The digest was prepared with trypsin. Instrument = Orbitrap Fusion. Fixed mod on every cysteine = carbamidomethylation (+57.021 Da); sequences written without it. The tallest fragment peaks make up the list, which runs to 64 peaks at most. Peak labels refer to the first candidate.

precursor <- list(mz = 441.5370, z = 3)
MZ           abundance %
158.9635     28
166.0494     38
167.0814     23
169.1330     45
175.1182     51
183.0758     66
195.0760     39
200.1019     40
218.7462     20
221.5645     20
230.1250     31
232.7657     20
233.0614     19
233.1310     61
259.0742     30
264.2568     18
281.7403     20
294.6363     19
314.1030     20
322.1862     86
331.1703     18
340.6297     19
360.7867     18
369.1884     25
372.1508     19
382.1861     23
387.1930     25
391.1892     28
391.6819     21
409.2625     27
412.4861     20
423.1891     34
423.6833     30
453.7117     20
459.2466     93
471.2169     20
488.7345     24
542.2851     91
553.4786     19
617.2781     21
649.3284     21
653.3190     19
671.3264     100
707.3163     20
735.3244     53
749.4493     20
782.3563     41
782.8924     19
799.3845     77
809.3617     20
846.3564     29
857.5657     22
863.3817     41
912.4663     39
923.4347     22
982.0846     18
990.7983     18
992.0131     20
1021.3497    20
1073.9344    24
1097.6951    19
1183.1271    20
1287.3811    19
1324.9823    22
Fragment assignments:
mz,ion
175.1182,y1
183.0758,b2-17
200.1019,b2
230.1250,y3^2
322.1862,y2
423.1891,y6-18^2
423.6833,y6-17^2
459.2466,y3
488.7345,y7^2
542.2851,y4-64
617.2781,y9-18^2
653.3190,b6-64
671.3264,y5-64
735.3244,y5
799.3845,y6-64
846.3564,b7-18
863.3817,y6
912.4663,y7-64
Peptide candidates:
- AQM(+15.99)LQEM(+15.99)HFR, 99%
Mods: oxidation on M3 and oxidation on M7
Elemental formula: C55H87N17O17S2
Mass error: -1.2 ppm
Intensity explained: 46%
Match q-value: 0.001
Stretches of unproven order: A1-Q2, E6-M7